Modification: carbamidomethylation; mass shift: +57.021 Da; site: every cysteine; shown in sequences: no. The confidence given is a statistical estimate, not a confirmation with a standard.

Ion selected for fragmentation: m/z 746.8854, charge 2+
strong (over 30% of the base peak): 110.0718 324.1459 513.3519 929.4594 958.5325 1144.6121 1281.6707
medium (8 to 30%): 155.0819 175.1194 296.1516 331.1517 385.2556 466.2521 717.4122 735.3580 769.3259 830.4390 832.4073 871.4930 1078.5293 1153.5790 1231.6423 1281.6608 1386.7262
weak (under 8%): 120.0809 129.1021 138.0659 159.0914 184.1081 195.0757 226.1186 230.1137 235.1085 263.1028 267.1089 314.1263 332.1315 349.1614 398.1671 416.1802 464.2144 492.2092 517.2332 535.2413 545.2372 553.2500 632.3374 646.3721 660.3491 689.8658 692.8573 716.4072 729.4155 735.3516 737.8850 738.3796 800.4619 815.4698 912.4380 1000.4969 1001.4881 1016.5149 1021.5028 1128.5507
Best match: NPHWSAATDPLRK
Estimated confidence: near certain
Modifications: none
Formula: C66H101N21O19
Calculated mass: 1491.7583 Da
Precursor error: -1.3 ppm
Bond coverage: 7 of 12
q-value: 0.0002
From protein: D,D-dipeptide-binding periplasmic protein DdpA (ddpA1, A0ABY3YYQ5)
Taxon: Streptomyces rimosus
Residues whose order the peaks leave open: A7-D9, P10-K13
Fragment assignments: imm. H at 110.07; y1-H2O at 129.10; imm. W at 159.09; a2 at 184.11; b2-NH3 at 195.08; int. SAA at 230.11; int. HW-CO at 296.15; int. HW at 324.15; b3-H2O at 331.15; b3-NH3 at 332.13; b3 at 349.16; y4 at 513.35; b4-H2O at 517.23; b4 at 535.24; y11-H2O++ at 632.34; y12++ at 689.87; precursor-H2O++ at 737.89; precursor-NH3++ at 738.38; y7 at 800.46; y8 at 871.49; y9 at 958.53; y10 at 1144.61; y11 at 1281.67

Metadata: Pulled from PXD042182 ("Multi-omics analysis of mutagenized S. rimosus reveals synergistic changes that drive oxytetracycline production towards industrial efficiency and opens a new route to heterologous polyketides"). The biological material was derived from Streptomyces rimosus subsp. rimosus. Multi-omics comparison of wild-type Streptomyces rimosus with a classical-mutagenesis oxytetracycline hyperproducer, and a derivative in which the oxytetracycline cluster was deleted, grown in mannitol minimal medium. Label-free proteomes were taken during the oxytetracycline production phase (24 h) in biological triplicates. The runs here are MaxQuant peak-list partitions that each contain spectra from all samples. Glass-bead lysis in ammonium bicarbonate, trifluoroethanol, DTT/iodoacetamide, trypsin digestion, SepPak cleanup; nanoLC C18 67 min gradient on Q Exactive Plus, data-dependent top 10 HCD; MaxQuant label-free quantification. The sample: material: cells. The sample was digested using trypsin. The software merged each recognised isotope cluster into one peak at charge 1.